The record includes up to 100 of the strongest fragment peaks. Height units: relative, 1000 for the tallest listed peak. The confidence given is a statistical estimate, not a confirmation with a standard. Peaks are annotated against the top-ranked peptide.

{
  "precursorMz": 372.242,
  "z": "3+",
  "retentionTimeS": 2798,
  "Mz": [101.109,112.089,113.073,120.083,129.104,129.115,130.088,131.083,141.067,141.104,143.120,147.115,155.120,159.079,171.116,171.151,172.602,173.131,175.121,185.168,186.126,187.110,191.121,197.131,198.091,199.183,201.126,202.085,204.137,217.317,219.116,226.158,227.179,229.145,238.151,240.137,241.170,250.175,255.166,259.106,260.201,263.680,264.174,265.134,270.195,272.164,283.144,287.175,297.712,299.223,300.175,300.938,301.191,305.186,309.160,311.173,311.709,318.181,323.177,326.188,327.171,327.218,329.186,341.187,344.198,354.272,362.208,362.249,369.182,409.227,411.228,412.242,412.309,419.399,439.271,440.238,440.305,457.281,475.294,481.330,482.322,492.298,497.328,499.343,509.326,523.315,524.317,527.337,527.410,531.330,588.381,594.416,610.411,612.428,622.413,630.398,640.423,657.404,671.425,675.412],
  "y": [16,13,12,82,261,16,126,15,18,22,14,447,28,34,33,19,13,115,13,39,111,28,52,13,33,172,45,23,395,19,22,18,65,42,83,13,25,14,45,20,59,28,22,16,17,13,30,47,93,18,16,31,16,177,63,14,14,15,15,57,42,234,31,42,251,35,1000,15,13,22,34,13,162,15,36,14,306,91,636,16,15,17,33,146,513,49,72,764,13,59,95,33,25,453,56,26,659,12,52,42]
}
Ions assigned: 101.109 is K immonium, 112.089 is R-NH3 immonium, 129.104 is y1-H2O, 129.115 is a1, 130.088 is y1-NH3, 131.083 is int. GT-CO, 141.067 is int. GT-H2O, 143.120 is int. LG-CO, 147.115 is y1, 159.079 is int. GT, 171.116 is int. LG, 172.602 is y4-H2O^2+, 173.131 is int. LS-CO, 186.126 is y2-H2O, 187.110 is y2-NH3, 199.183 is int. LL-CO, 201.126 is int. LS, 204.137 is y2, 227.179 is int. LL, 229.145 is y5-H2O^2+, 238.151 is y5^2+, 255.166 is b5-H2O^2+, 264.174 is b5^2+, 270.195 is b2, 272.164 is int. LGT, 287.175 is y3-H2O, 299.223 is a3, 305.186 is y3, 311.709 is b6-H2O^2+, 327.218 is b3, 329.186 is int. LGTG, 344.198 is y4-H2O, 362.208 is y4, 412.309 is a4, 440.305 is b4, 457.281 is y5-H2O, 475.294 is y5, 499.343 is a5, 509.326 is b5-H2O, 527.337 is b5, 588.381 is y6, 612.428 is a6, 622.413 is b6-H2O, 640.423 is b6, 657.404 is y7-H2O, 675.412 is y7
Proposed peptides: {"RLGLSLLGTGK": "65%", "RLGISLLGTGK": "35%"}
Leucine and isoleucine cannot be told apart here.
Measured neutral mass: 1113.704 Da

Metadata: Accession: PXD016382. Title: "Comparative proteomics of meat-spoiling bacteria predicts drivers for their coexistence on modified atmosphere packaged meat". Conditions of this sample: material: bacterial cells; medium: meat simulation medium; time: exponential growth phase. Digestion enzyme: trypsin. Mass spectrometer: Q Exactive HF-X. Fragmentation method: HCD.